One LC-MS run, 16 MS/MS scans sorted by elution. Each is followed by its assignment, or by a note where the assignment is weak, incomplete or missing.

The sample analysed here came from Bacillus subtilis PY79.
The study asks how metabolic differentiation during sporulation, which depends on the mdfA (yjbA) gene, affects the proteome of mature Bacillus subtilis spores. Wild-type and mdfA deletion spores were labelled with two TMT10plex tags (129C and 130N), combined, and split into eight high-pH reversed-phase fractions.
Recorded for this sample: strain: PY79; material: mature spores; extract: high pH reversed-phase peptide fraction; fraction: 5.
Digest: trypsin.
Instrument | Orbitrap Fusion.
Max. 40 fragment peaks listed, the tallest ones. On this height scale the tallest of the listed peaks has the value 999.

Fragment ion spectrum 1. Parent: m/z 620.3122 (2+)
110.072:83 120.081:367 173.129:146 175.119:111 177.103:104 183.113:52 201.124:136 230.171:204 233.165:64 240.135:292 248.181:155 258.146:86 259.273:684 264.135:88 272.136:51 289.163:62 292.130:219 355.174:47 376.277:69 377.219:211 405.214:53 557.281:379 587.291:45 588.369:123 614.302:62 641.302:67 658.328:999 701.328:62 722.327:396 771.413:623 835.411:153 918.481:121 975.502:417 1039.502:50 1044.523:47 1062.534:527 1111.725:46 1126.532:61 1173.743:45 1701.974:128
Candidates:
#1 ISGFITGQM(ox)NR - secure
Assigned peaks: [(175.12, "y1"), (289.16, "y2"), (722.33, "y6"), (835.41, "y7"), (1039.50, "y9"), (1126.53, "y10"), (201.12, "b2"), (258.15, "b3"), (405.21, "b4"), (272.14, "y2-NH3"), (557.28, "y5-CH4SO"), (658.33, "y6-CH4SO"), (771.41, "y7-CH4SO"), (918.48, "y8-CH4SO"), (975.50, "y9-CH4SO"), (1062.53, "y10-CH4SO"), (183.11, "b2-H2O"), (240.14, "b3-H2O"), (173.13, "a2"), (377.22, "a4"), (292.13, "internal SGF"), (120.08, "immonium F")]

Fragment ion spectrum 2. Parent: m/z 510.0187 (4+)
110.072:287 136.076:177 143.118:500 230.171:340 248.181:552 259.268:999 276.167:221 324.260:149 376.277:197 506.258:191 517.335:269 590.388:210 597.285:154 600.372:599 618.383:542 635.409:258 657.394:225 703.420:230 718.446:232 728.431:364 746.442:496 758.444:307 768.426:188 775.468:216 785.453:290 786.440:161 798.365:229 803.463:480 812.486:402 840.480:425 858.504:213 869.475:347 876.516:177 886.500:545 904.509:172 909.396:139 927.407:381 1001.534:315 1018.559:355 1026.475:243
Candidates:
#1 (tmt)-GITISTAHVEYETETR at M+1 - probable
Assigned peaks: [(276.17, "y2"), (506.26, "y4"), (798.37, "y6"), (927.41, "y7"), (1026.48, "y8"), (909.40, "y7-H2O"), (110.07, "immonium H"), (136.08, "immonium Y"), (230.17, "intact tag")]

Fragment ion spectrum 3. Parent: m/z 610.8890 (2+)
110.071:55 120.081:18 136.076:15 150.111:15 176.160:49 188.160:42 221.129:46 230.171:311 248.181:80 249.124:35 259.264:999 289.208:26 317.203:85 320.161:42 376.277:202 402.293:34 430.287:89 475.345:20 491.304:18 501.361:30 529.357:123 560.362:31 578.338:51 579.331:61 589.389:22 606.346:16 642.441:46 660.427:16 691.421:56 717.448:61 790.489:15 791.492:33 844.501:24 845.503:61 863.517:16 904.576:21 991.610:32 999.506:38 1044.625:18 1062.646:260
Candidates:
#1 (tmt)-SLVISDK(tmt) at M+1 - secure
Assigned peaks: [(376.28, "y1"), (491.30, "y2"), (578.34, "y3"), (691.42, "y4"), (790.49, "y5"), (317.20, "b1"), (430.29, "b2"), (529.36, "b3"), (642.44, "b4"), (844.50, "b6"), (289.21, "a1"), (402.29, "a2"), (501.36, "a3"), (230.17, "intact tag"), (791.49, "y5 isotope"), (845.50, "b6 isotope")]

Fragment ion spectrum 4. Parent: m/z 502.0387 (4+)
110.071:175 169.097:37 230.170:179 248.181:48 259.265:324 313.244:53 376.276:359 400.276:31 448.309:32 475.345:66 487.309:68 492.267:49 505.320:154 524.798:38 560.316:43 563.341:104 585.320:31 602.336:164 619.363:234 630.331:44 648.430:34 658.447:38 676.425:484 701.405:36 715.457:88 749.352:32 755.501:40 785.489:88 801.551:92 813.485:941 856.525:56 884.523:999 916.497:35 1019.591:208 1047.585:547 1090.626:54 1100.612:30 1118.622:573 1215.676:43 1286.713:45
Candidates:
#1 (tmt)-IGYLHAYAPAVNEK(tmt) at M+1 - secure
Assigned peaks: [(376.28, "y1"), (505.32, "y2"), (619.36, "y3"), (400.28, "b2"), (563.34, "b3"), (676.43, "b4"), (813.49, "b5"), (884.52, "b6"), (1047.59, "b7"), (1118.62, "b8"), (1215.68, "b9"), (1286.71, "b10"), (487.31, "y2-H2O"), (602.34, "y3-NH3"), (701.41, "y4-NH3"), (1100.61, "b8-H2O"), (648.43, "a4"), (785.49, "a5"), (856.53, "a6"), (1019.59, "a7"), (1090.63, "a8"), (169.10, "internal AP"), (110.07, "immonium H"), (230.17, "intact tag")]

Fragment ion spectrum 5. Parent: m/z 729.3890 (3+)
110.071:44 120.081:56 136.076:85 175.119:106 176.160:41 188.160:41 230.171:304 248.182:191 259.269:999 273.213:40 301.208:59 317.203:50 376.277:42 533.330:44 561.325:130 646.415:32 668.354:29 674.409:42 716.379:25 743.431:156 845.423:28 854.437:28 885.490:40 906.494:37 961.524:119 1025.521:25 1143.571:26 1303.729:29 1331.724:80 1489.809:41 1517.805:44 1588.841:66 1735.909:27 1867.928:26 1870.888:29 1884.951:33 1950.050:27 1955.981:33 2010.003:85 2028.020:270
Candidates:
#1 (tmt)-AQGTEEEK(tmt)WAFFQR at M+1 - secure
Assigned peaks: [(175.12, "y1"), (668.35, "y5"), (854.44, "y6"), (1884.95, "y13"), (301.21, "b1"), (716.38, "b5"), (845.42, "b6"), (1331.72, "b8"), (1517.81, "b9"), (1588.84, "b10"), (1735.91, "b11"), (1867.93, "y13-NH3"), (273.21, "a1"), (1303.73, "a8"), (1489.81, "a9"), (120.08, "immonium F"), (230.17, "intact tag")]

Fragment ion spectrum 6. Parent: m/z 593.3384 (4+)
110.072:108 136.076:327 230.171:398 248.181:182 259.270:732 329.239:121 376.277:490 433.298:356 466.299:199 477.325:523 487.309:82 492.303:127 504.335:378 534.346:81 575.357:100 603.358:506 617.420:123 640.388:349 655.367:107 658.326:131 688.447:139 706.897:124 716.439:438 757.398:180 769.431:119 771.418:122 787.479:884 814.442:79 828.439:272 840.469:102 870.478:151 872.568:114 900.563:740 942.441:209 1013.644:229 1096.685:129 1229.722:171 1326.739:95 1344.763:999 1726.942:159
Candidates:
#1 (tmt)-VHHIALLTDDIAAEYTK(tmt) at M+2 - secure
Assigned peaks: [(376.28, "y1"), (477.33, "y2"), (640.39, "y3"), (769.43, "y4"), (840.47, "y5"), (329.24, "b1"), (466.30, "b2"), (603.36, "b3"), (716.44, "b4"), (787.48, "b5"), (900.56, "b6"), (1013.64, "b7"), (1229.72, "b9"), (1344.76, "b10"), (1096.69, "b8-H2O"), (1326.74, "b10-H2O"), (688.45, "a4"), (872.57, "a6"), (110.07, "immonium H"), (136.08, "immonium Y"), (230.17, "intact tag")]

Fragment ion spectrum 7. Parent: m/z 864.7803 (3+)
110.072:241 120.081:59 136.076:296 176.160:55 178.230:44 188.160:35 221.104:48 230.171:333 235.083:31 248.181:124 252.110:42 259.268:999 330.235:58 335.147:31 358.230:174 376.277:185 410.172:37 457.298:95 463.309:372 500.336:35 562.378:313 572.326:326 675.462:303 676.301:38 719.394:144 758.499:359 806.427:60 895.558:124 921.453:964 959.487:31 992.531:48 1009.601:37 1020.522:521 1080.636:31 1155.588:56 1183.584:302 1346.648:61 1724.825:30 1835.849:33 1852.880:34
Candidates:
#1 (tmt)-QVDFSDVYYTANHM(ox)IVSK(tmt) at M+1 - secure
Assigned peaks: [(376.28, "y1"), (463.31, "y2"), (562.38, "y3"), (675.46, "y4"), (358.23, "b1"), (457.30, "b2"), (572.33, "b3"), (719.39, "b4"), (806.43, "b5"), (921.45, "b6"), (1020.52, "b7"), (1183.58, "b8"), (1346.65, "b9"), (758.50, "y5-CH4SO"), (895.56, "y6-CH4SO"), (1009.60, "y7-CH4SO"), (1080.64, "y8-CH4SO"), (1852.88, "b14-CH4SO"), (330.24, "a1"), (992.53, "a7"), (1155.59, "a8"), (252.11, "internal NH"), (110.07, "immonium H"), (120.08, "immonium F"), (136.08, "immonium Y"), (230.17, "intact tag")]

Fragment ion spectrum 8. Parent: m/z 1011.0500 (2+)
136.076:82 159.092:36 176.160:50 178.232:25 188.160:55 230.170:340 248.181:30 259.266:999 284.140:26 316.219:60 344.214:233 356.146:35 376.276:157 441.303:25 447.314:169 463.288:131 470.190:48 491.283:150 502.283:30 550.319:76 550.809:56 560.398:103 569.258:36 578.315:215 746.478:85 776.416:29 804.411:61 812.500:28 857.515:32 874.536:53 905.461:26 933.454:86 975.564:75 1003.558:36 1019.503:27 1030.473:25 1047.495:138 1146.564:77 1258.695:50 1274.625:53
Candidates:
#1 (tmt)-NFSPEENVQWLAK(tmt) at M+1 - secure
Assigned peaks: [(376.28, "y1"), (447.31, "y2"), (560.40, "y3"), (746.48, "y4"), (874.54, "y5"), (344.21, "b1"), (491.28, "b2"), (578.32, "b3"), (804.41, "b5"), (933.45, "b6"), (1047.50, "b7"), (1146.56, "b8"), (1274.63, "b9"), (857.52, "y5-NH3"), (1030.47, "b7-NH3"), (316.22, "a1"), (463.29, "a2"), (550.32, "a3"), (776.42, "a5"), (905.46, "a6"), (1019.50, "a7"), (356.15, "internal PEE"), (470.19, "internal PEEN"), (569.26, "internal PEENV"), (159.09, "immonium W"), (230.17, "intact tag")]

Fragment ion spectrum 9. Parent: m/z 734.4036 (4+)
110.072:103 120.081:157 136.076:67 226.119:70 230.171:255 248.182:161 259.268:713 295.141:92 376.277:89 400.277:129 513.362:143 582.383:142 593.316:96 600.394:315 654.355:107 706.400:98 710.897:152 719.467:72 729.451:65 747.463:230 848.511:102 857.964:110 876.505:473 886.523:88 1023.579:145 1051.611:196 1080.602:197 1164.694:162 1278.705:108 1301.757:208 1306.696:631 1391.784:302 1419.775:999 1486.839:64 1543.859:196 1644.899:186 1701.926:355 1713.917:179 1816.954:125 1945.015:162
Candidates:
#1 (tmt)-GILSFELGADGTGGQHLYLNEK(tmt)R at M+1 - secure
Assigned peaks: [(1051.61, "y6"), (1164.69, "y7"), (1301.76, "y8"), (1486.84, "y10"), (1543.86, "y11"), (1644.90, "y12"), (1701.93, "y13"), (1816.95, "y14"), (1945.02, "y16"), (400.28, "b2"), (513.36, "b3"), (600.39, "b4"), (747.46, "b5"), (876.51, "b6"), (706.40, "y9-H2O 2+"), (582.38, "b4-H2O"), (729.45, "b5-H2O"), (719.47, "a5"), (848.51, "a6"), (110.07, "immonium H"), (120.08, "immonium F"), (136.08, "immonium Y"), (230.17, "intact tag")]

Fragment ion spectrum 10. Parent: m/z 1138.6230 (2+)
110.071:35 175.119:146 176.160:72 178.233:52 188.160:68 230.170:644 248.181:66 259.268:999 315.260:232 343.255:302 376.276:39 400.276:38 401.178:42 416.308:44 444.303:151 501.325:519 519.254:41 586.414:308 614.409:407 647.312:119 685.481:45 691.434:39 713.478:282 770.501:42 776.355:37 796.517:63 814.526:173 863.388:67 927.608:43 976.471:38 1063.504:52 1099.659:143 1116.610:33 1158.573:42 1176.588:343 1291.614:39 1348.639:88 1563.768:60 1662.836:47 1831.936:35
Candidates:
#1 (tmt)-LTGIVTLGDLSLSEQTNER at M+1 - secure
Assigned peaks: [(175.12, "y1"), (519.25, "y4"), (647.31, "y5"), (776.36, "y6"), (863.39, "y7"), (976.47, "y8"), (1063.50, "y9"), (1176.59, "y10"), (1291.61, "y11"), (1348.64, "y12"), (1831.94, "y17"), (343.26, "b1"), (444.30, "b2"), (501.33, "b3"), (614.41, "b4"), (713.48, "b5"), (814.53, "b6"), (927.61, "b7"), (1099.66, "b9"), (401.18, "y3-NH3"), (1158.57, "y10-H2O"), (796.52, "b6-H2O"), (315.26, "a1"), (416.31, "a2"), (586.41, "a4"), (685.48, "a5"), (230.17, "intact tag")]

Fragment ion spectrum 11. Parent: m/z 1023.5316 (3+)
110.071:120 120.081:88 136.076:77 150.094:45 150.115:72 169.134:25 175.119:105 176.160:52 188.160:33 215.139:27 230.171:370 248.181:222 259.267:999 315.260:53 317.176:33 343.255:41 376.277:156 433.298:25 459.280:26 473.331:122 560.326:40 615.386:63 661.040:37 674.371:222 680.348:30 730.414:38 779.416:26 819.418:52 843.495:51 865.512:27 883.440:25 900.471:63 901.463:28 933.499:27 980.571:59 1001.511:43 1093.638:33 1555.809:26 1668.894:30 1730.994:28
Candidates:
#1 (tmt)-TQTNPETGQTIISGMGELHLDIIVDR at M+1 - uncertain
#2 (tmt)-TQTNPETGQ(deam)TIISGMGELHLDIIVDR - outside chance
The 1 Da shift has two readings: isotope or deamidation.
Assigned peaks for the first candidate: [(175.12, "y1"), (615.39, "y5"), (730.41, "y6"), (843.50, "y7"), (980.57, "y8"), (1093.64, "y9"), (459.28, "b2"), (560.33, "b3"), (674.37, "b4"), (900.47, "b6"), (1001.51, "b7"), (883.44, "b6-NH3"), (110.07, "immonium H"), (230.17, "intact tag")]

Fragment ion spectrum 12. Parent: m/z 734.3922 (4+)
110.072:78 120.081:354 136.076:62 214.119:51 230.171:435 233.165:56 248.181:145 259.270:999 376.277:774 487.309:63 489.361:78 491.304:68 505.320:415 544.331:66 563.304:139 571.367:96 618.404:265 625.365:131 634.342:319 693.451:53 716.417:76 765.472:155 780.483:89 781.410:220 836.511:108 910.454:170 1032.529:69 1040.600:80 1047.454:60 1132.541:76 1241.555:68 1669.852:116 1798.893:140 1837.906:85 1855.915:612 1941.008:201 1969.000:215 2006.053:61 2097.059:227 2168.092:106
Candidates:
#1 (tmt)-FGEAFESEDAK(tmt)EGIQAFLEK(tmt) at M+2 - favoured
#2 (tmt)-FGEAFESEDAK(tmt)EGIQ(deam)AFLEK(tmt) at M+1 - outside chance
The 1 Da shift has two readings: isotope or deamidation.
Assigned peaks for the first candidate: [(376.28, "y1"), (505.32, "y2"), (618.40, "y3"), (765.47, "y4"), (836.51, "y5"), (563.30, "b3"), (634.34, "b4"), (781.41, "b5"), (910.45, "b6"), (1241.56, "b9"), (1669.85, "b11"), (1798.89, "b12"), (1855.92, "b13"), (1969.00, "b14"), (2097.06, "b15"), (2168.09, "b16"), (487.31, "y2-H2O"), (1837.91, "b13-H2O"), (1941.01, "a14"), (544.33, "internal DAK(tmt)"), (120.08, "immonium F"), (230.17, "intact tag")]

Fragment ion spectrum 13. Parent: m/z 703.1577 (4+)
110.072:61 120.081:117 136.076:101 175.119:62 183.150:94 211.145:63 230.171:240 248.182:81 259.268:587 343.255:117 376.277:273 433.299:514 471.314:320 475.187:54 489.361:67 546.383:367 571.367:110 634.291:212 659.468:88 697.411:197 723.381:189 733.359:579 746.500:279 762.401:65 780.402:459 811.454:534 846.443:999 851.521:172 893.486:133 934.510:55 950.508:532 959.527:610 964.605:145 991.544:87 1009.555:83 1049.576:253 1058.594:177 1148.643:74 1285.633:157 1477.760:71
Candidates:
#1 (tmt)-LQPENPTM(ox)EPIILQNVSILGK(tmt) at M+1 - probable
Assigned peaks: [(376.28, "y1"), (433.30, "y2"), (546.38, "y3"), (659.47, "y4"), (746.50, "y5"), (343.26, "b1"), (471.31, "b2"), (697.41, "b4"), (811.45, "b5"), (1009.56, "b7"), (1285.63, "b9"), (991.54, "b7-H2O"), (1477.76, "b11-H2O"), (475.19, "internal PTM(ox)E"), (230.17, "intact tag")]

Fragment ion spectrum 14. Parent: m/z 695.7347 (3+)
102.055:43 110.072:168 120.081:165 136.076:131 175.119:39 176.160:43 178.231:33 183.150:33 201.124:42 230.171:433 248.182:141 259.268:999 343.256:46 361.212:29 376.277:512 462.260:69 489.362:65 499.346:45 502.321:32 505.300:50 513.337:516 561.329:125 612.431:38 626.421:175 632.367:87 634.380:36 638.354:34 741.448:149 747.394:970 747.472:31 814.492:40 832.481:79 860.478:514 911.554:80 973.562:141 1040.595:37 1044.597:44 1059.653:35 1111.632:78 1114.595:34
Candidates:
#1 (tmt)-MTVADIIAEGLDIHK(tmt) at M+1 - secure
Assigned peaks: [(376.28, "y1"), (513.34, "y2"), (626.42, "y3"), (741.45, "y4"), (911.55, "y6"), (1040.60, "y7"), (1111.63, "y8"), (361.21, "b1"), (462.26, "b2"), (561.33, "b3"), (632.37, "b4"), (747.39, "b5"), (860.48, "b6"), (973.56, "b7"), (1044.60, "b8"), (832.48, "a6"), (201.12, "internal TV"), (102.06, "immonium E"), (110.07, "immonium H"), (230.17, "intact tag")]

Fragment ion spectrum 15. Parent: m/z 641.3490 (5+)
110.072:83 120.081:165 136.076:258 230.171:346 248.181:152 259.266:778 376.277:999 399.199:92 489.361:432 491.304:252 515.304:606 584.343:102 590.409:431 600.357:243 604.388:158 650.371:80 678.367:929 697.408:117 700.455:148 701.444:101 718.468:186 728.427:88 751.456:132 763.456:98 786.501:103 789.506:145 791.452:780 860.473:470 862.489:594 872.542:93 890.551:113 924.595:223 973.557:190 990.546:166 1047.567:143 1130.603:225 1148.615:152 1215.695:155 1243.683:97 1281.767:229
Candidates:
#1 (tmt)-GIDYLAQGTLYTDIIESGTATAQTIK(tmt) at M+1 - secure
Assigned peaks: [(376.28, "y1"), (489.36, "y2"), (590.41, "y3"), (718.47, "y4"), (789.51, "y5"), (890.55, "y6"), (515.30, "b3"), (678.37, "b4"), (791.45, "b5"), (862.49, "b6"), (990.55, "b7"), (1047.57, "b8"), (1148.62, "b9"), (700.46, "y4-H2O"), (701.44, "y4-NH3"), (872.54, "y6-H2O"), (1130.60, "b9-H2O"), (1243.68, "b10-H2O"), (650.37, "a4"), (763.46, "a5"), (136.08, "immonium Y"), (230.17, "intact tag")]

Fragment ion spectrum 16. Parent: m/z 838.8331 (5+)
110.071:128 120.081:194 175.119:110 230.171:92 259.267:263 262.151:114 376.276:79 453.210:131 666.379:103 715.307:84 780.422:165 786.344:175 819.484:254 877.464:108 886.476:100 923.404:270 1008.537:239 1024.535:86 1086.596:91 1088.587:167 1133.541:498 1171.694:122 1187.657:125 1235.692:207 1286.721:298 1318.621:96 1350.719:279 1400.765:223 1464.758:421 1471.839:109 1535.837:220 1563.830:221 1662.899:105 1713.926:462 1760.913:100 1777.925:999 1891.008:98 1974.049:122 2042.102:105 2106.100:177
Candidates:
#1 (tmt)-LM(ox)NAGIRPHN(deam)NVVDITNFVLLEYGQPLHAFDYDR at M+2 - favoured
#2 (tmt)-LM(ox)NAGIRPHNN(deam)VVDITNFVLLEYGQPLHAFDYDR at M+2 - outside chance
#3 (tmt)-LM(ox)N(deam)AGIRPHNNVVDITNFVLLEYGQPLHAFDYDR at M+2 - outside chance
Assigned peaks for the first candidate: [(175.12, "y1"), (453.21, "y3"), (715.31, "y5"), (786.34, "y6"), (923.40, "y7"), (1133.54, "y9"), (1318.62, "y11"), (1235.69, "b9"), (1350.72, "b10"), (1464.76, "b11"), (1563.83, "b12"), (1662.90, "b13"), (1777.93, "b14"), (1891.01, "b15"), (2106.10, "b17"), (1171.69, "b9-CH4SO"), (1286.72, "b10-CH4SO"), (1400.77, "b11-CH4SO"), (1713.93, "b14-CH4SO"), (1760.91, "b14-NH3"), (1974.05, "b16-H2O"), (2042.10, "b17-CH4SO"), (1535.84, "a12"), (110.07, "immonium H"), (120.08, "immonium F"), (230.17, "intact tag")]